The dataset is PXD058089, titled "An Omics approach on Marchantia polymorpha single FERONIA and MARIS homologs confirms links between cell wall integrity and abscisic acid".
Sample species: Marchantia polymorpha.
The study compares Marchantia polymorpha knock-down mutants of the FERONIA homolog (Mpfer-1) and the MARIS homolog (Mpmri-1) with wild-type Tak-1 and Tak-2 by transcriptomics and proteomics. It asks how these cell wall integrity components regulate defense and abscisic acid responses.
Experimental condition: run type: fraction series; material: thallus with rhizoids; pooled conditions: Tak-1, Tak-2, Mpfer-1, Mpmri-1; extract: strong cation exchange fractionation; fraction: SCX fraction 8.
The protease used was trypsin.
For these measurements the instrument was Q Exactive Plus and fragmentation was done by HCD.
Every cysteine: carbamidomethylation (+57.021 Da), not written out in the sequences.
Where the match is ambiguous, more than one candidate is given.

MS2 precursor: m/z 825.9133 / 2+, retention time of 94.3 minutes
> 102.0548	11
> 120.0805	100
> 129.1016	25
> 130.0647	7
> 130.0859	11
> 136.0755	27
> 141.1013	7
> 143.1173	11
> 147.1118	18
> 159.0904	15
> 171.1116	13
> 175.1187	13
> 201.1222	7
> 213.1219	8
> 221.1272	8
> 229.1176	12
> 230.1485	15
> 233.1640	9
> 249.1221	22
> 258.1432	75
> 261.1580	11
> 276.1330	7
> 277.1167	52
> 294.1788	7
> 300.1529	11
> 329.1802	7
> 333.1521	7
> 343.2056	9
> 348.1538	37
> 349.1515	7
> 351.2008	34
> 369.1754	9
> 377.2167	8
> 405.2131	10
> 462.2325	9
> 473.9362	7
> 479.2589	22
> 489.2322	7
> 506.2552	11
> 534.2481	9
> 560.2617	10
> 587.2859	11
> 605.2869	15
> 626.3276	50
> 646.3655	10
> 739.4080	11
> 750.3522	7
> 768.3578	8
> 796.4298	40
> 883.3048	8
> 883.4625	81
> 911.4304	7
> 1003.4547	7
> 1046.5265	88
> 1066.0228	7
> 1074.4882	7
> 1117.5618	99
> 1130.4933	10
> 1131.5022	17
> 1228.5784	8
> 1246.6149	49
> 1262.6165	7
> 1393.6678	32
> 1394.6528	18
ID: SGIFEAYSGIFQGFK
Chance of being right: 99%
Modified residues: none; Formula: C79H111N17O22; Precursor mass error: +1.9 ppm; Matched intensity: 82%; Bonds covered: 12 of 14; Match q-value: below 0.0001; Order taken from the database: S1-I3
Interpreted peaks:
  102.0548 immonium E
  120.0805 immonium F
  129.1016 y1-H2O
  130.0859 y1-NH3
  136.0755 immonium Y
  143.1173 internal GI-CO
  147.1118 y1
  171.1116 internal GI
  230.1485 a3
  233.1640 internal IF-CO
  249.1221 internal FE-CO
  258.1432 b3
  261.1580 internal IF
  276.1330 internal FQ
  277.1167 internal FE
  294.1788 y2
  333.1521 internal FQG
  348.1538 internal FEA
  351.2008 y3
  377.2167 a4
  405.2131 b4
  462.2325 y4-NH3
  479.2589 y4
  506.2552 a5
  534.2481 b5
  587.2859 b6-H2O
  605.2869 b6
  626.3276 y5
  739.4080 y6
  750.3522 b7-H2O
  768.3578 b7
  796.4298 y7
  883.4625 y8
  1046.5265 y9
  1117.5618 y10
  1228.5784 y11-H2O
  1246.6149 y11
  1393.6678 y12